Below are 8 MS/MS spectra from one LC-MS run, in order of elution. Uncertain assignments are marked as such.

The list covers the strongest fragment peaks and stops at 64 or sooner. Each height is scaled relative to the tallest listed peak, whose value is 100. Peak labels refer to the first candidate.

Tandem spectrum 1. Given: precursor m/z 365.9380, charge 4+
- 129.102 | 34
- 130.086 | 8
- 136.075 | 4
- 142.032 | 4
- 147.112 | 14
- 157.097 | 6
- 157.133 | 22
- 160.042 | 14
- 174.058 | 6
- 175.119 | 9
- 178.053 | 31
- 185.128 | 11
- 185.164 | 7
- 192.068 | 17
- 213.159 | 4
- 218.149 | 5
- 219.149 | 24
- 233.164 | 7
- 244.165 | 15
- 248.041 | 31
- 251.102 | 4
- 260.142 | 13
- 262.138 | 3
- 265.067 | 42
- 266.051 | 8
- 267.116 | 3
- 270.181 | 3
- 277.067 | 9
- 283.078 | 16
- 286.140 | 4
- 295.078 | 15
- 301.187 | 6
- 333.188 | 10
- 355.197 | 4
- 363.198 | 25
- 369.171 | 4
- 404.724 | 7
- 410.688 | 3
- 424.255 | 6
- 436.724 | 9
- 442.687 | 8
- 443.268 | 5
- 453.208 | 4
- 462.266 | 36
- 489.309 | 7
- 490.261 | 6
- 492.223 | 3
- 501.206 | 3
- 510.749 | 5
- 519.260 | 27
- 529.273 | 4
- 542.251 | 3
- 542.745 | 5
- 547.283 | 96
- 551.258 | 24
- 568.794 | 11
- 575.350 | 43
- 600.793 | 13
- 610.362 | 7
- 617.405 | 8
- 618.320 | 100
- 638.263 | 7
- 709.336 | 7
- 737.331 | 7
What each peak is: 147.112 is y1 +K | 218.149 is y2 +A | 436.724 is y7(2+) | 551.258 is y9(2+) +ND | 600.793 is y10(2+) +V | 129.102 is y1-H2O | 130.086 is y1-NH3 | 301.187 is y3-CH4SO | 404.724 is y7-CH4SO(2+) | 519.260 is y9-CH4SO(2+) | 542.251 is y9-H2O(2+) | 542.745 is y9-NH3(2+) | 568.794 is y10-CH4SO(2+) | 233.164 is a2
Match: IFVNDDRHVM(ox)AK
Estimated confidence: 35%
Also possible: anything else (prob. 65%)

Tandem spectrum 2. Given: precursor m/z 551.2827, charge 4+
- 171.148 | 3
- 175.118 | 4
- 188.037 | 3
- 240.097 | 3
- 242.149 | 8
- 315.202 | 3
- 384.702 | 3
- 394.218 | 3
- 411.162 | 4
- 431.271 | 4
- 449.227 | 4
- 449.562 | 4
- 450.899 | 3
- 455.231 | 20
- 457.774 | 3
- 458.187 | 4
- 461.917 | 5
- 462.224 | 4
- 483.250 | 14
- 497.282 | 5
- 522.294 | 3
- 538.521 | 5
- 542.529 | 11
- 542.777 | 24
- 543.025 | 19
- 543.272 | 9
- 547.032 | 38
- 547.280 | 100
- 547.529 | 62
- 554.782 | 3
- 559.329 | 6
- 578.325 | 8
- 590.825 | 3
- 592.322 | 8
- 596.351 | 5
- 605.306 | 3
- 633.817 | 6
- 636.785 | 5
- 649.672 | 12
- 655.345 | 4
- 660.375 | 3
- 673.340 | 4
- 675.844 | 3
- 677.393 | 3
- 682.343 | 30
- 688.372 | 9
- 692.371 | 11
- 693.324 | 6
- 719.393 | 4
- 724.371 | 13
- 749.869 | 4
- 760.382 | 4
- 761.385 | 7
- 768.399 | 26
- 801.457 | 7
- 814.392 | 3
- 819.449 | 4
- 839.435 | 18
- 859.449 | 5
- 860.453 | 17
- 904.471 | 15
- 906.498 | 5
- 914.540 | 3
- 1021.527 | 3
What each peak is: 175.118 is y1 +R | 578.325 is y5 | 677.393 is y6 +V | 906.498 is y9 +GAT | 1021.527 is y10 +N(deam) | 554.782 is y11(2+) +S | 605.306 is y12(2+) +T | 633.817 is y13(2+) +G | 682.343 is y14(2+) +P | 455.231 is y14(3+) | 497.282 is b5 | 596.351 is b6 +V | 768.399 is b8 +GD | 384.702 is b8(2+) | 839.435 is b9 +A | 673.340 is y14-H2O(2+) | 458.187 is int PGTSN(deam)
Match: RPVSGVGDAPGTSN(deam)GATVSSTKR
Estimated confidence: 98%
Explained intensity: 23%; Organism: Homo sapiens

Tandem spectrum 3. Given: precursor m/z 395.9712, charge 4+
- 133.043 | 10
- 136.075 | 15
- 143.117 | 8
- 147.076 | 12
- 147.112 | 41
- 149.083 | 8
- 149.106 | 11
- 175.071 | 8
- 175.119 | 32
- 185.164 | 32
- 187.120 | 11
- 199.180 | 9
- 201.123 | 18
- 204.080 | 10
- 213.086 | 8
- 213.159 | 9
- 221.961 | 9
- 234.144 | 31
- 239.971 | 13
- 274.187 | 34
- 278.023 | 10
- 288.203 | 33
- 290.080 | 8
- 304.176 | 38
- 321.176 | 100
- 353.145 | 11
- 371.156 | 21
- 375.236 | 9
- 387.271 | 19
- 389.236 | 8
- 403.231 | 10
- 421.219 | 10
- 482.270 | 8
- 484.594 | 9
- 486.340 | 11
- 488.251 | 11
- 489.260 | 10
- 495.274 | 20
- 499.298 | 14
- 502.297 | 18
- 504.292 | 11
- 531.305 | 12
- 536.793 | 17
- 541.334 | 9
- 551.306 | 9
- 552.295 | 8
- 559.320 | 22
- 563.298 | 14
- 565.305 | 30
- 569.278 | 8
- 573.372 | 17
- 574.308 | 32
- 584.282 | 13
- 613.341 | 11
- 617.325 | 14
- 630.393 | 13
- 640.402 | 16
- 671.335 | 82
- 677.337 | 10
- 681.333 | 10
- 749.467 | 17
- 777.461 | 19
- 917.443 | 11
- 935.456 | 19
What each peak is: none
Match: unknown

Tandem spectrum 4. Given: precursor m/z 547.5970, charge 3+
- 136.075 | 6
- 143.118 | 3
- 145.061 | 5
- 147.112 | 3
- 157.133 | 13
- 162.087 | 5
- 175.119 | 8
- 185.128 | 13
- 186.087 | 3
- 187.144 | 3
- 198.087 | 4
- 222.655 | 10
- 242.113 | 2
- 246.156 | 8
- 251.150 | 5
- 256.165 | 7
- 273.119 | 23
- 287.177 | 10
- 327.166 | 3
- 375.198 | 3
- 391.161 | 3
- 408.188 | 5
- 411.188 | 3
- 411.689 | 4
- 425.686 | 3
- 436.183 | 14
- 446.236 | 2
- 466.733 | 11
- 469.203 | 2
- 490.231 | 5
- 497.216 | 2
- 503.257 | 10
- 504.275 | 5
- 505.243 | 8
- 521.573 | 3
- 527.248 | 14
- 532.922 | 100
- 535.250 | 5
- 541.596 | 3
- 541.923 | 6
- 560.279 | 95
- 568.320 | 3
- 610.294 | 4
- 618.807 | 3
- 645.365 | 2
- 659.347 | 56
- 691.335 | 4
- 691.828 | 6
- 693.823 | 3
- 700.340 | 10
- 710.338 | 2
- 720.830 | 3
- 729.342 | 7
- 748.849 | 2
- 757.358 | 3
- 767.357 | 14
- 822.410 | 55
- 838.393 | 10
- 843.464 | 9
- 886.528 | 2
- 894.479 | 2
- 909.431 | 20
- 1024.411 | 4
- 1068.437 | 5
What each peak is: 175.119 is y1 +R | 222.655 is y3(2+) +IR | 287.177 is y4(2+) +E | 504.275 is y7(2+) +RYD | 618.807 is y9(2+) +ND | 700.340 is y10(2+) +Y | 757.358 is y11(2+) +N | 505.243 is y11(3+) | 242.113 is b2 +(+26)-TN | 1068.437 is b8 | 610.294 is y9-NH3(2+) | 691.335 is y10-H2O(2+) | 691.828 is y10-NH3(2+) | 748.849 is y11-NH3(2+) | 541.596 is parent-H2O(3+) | 541.923 is parent-NH3(3+) | 136.075 is immonium Y
Match: (+26)-TNYNDRYDEIRR
Estimated confidence: 40%
Also possible: anything else (prob. 60%)

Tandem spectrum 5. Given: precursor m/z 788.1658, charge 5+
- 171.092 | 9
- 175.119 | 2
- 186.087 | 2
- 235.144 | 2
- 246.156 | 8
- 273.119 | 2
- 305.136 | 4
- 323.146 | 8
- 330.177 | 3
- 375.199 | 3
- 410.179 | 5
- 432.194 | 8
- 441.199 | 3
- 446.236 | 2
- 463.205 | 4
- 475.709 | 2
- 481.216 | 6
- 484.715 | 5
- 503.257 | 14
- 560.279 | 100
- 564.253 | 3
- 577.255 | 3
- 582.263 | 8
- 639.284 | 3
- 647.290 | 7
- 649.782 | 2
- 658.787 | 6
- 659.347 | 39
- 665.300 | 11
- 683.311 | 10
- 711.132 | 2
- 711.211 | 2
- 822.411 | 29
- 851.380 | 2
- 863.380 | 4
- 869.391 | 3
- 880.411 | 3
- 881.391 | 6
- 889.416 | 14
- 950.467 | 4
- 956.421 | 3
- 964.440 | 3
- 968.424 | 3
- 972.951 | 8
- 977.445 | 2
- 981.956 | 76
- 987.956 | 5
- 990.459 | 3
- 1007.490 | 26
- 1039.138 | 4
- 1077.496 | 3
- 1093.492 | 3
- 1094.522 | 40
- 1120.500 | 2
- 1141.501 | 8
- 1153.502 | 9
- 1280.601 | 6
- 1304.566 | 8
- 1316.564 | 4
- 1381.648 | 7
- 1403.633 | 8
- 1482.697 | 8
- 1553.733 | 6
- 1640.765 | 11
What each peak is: none
Match: none found

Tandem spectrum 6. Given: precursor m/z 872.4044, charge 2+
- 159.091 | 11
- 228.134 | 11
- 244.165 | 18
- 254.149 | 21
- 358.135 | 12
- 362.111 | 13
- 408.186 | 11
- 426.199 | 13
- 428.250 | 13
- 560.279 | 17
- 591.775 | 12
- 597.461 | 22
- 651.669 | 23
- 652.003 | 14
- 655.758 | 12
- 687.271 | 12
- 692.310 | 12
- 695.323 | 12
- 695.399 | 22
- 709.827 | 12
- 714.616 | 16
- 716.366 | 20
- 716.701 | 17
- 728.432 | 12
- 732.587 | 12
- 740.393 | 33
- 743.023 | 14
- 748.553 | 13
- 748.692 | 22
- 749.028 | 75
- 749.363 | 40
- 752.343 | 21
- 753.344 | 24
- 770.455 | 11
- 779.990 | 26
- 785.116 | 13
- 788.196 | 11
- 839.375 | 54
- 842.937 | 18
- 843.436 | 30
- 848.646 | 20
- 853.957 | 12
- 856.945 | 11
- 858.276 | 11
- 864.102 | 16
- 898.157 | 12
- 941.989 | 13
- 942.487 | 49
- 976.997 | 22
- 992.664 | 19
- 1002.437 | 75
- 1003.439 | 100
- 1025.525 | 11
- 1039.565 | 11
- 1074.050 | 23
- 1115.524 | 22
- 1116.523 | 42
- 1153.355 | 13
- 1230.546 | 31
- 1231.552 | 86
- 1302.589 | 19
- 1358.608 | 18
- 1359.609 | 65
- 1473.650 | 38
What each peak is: 695.323 is y5 | 752.343 is y6 +G | 839.375 is y7 +S | 1002.437 is y8 +Y | 1115.524 is y9 +I | 1230.546 is y10 +D | 1358.608 is y12 +GA | 254.149 is b3-H2O | 426.199 is b5-NH3 | 244.165 is a3
Match: ASLNGADIYSGC(cam)C(pam)TLK
Estimated confidence: 40%
Also possible: anything else (prob. 60%)

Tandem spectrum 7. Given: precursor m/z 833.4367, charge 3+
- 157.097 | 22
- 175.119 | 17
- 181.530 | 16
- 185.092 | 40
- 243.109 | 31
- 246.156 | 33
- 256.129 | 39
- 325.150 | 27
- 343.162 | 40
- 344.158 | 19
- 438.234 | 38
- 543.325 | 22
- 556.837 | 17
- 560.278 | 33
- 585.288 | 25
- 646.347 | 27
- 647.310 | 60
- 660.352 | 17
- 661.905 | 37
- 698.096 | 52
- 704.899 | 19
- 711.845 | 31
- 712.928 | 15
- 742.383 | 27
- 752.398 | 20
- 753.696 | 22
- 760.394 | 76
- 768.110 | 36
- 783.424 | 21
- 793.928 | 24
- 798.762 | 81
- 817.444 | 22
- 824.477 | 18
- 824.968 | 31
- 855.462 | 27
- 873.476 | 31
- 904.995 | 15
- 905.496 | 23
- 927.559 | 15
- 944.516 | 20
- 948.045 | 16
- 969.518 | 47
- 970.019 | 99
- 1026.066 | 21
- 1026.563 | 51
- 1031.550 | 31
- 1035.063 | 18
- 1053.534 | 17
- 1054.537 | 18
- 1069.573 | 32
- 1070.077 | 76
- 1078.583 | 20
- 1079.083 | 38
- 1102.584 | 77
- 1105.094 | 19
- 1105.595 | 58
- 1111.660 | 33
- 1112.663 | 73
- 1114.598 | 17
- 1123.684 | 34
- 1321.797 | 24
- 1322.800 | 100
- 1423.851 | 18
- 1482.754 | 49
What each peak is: 175.119 is y1 +R | 246.156 is y2 +A | 560.278 is y5 +QAD | 647.310 is y6 +S | 760.394 is y7 +L | 873.476 is y8 +I | 944.516 is y9 +A | 1031.550 is y10 +S | 1102.584 is y11 +A | 185.092 is b2 +SP | 256.129 is b3 +A | 343.162 is b4 +S | 585.288 is b6 +IE | 783.424 is b8 +VV | 970.019 is b19(2+) | 344.158 is y3-NH3 | 742.383 is y7-H2O | 855.462 is y8-H2O | 325.150 is b4-H2O | 438.234 is b5-H2O | 157.097 is a2
Match: SPASIEVVK(cam)PMEAASAILSQADAR
Estimated confidence: 50%
Also possible: SPASIEVVKPM(cam)EAASAILSQADAR (prob. 20%); anything else (prob. 30%)
The peaks do not settle the modification site.

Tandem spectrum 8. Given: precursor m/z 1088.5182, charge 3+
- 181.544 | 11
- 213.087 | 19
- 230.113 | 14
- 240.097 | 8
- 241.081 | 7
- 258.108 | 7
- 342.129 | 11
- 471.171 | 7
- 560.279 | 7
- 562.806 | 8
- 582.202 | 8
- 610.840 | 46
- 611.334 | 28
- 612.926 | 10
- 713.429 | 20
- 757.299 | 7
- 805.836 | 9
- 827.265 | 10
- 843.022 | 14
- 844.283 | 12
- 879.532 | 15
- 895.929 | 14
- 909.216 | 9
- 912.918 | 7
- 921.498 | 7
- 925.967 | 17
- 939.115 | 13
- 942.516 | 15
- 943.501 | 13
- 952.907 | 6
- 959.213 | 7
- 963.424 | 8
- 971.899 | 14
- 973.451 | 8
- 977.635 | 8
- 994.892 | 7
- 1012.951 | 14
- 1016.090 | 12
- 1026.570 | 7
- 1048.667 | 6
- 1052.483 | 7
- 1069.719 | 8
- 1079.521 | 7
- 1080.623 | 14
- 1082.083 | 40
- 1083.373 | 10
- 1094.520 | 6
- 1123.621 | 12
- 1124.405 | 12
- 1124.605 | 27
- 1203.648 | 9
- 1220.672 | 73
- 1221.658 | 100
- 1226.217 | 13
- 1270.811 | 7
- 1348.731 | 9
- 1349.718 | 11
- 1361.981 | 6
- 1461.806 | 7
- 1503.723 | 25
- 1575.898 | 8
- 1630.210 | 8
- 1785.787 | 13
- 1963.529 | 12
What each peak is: 713.429 is y6 | 1026.570 is y9 +GQQ | 1123.621 is y10 +P | 1220.672 is y11 +P | 610.840 is y11(2+) | 1348.731 is y12 +Q | 1461.806 is y13 +L | 1082.083 is y19(2+) | 1503.723 is y26(2+) | 258.108 is b2 +QE | 1203.648 is y11-NH3 | 240.097 is b2-H2O | 241.081 is b2-NH3 | 582.202 is b5-NH3 | 1083.373 is b9-H2O | 230.113 is a2 | 342.129 is int EPD | 471.171 is int EPDE
Match: QEPDEEDEEPPHQQ(deam)LLQPPGQQPSQLLR
Estimated confidence: 30%
Also possible: QEPDEEDEEPPHQ(deam)QLLQPPGQQPSQLLR (prob. 30%); QEPDEEDEEPPHQQLLQ(deam)PPGQQPSQLLR (prob. 15%); anything else (prob. 25%)
The peaks do not settle the modification site.

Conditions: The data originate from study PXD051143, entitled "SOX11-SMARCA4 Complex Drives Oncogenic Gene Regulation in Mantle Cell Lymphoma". Species of origin: Homo sapiens. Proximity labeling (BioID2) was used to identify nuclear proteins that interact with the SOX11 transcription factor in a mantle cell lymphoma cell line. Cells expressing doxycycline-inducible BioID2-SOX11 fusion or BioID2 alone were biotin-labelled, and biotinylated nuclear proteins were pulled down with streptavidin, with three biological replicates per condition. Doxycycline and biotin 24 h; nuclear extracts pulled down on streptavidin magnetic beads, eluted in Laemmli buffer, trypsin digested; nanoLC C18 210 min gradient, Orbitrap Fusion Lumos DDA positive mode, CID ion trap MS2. The sample: strain: JVM2; material: nuclear protein extract; genotype: BioID2-SOX11 fusion; treatment: doxycycline 0.1 ug/mL and biotin 50 uM; time: 24 h; extract: streptavidin pull-down of biotinylated proteins. Digest: trypsin. Spectra were acquired by HCD fragmentation; the instrument was Orbitrap Fusion Lumos.